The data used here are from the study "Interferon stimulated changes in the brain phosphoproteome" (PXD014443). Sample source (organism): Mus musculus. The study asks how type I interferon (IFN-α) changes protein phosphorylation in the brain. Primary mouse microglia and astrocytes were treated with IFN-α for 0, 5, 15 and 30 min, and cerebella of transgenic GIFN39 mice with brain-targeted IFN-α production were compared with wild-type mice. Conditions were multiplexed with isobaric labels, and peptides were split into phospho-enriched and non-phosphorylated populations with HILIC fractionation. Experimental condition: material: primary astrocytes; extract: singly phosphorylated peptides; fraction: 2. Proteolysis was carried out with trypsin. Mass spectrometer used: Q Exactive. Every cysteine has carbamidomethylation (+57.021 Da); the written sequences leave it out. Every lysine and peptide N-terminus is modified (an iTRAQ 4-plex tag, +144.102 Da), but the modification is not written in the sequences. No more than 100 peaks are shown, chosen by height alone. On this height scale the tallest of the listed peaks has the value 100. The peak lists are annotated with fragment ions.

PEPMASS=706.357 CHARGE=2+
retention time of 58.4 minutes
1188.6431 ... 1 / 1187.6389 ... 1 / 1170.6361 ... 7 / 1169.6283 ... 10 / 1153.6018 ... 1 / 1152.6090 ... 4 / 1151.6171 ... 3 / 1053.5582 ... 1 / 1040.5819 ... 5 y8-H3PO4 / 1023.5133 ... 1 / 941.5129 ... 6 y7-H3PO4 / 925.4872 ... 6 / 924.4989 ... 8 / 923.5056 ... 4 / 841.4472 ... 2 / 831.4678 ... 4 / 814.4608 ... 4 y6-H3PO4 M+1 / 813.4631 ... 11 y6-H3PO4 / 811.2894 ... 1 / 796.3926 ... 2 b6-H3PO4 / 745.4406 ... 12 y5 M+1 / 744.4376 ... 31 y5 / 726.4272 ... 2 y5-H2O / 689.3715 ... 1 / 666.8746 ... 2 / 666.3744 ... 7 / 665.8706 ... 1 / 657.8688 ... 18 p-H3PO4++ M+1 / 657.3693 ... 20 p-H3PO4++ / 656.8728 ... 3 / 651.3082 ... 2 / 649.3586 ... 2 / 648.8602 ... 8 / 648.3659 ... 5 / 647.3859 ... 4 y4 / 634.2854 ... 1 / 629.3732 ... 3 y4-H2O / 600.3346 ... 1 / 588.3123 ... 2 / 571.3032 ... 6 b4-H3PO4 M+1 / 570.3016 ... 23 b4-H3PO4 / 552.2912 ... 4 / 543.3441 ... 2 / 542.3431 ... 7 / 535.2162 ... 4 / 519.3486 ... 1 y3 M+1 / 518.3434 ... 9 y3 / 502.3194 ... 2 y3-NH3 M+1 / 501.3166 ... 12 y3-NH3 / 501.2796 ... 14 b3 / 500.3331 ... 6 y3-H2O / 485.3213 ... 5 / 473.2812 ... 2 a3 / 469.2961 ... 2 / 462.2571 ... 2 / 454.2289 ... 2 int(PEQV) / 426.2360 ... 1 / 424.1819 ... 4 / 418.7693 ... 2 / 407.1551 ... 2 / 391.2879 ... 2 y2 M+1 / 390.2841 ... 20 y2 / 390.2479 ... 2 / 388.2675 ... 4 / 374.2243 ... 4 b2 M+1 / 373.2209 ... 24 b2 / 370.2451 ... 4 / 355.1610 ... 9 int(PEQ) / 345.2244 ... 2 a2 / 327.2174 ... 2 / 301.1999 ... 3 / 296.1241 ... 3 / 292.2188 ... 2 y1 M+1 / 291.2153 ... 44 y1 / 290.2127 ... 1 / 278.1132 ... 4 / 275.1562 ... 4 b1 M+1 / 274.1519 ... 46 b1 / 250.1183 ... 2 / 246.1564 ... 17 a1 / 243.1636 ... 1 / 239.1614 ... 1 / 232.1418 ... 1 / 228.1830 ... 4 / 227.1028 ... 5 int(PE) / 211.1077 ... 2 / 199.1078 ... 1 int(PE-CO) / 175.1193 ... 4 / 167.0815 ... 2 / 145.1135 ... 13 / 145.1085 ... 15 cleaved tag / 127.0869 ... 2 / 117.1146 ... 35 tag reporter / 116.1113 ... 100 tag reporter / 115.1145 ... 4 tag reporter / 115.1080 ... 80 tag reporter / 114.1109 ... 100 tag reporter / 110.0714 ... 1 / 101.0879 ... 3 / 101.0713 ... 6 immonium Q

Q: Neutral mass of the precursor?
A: Taking the proton mass 1.00728 off the m/z and then multiplying by 2 gives 1410.699 Da.

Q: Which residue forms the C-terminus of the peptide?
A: K = lysine.

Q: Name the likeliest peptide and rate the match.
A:
1. EVQS[Phospho]PEQVK	99%

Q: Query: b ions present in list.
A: b1, b2 and b3.

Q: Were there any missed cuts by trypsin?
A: No.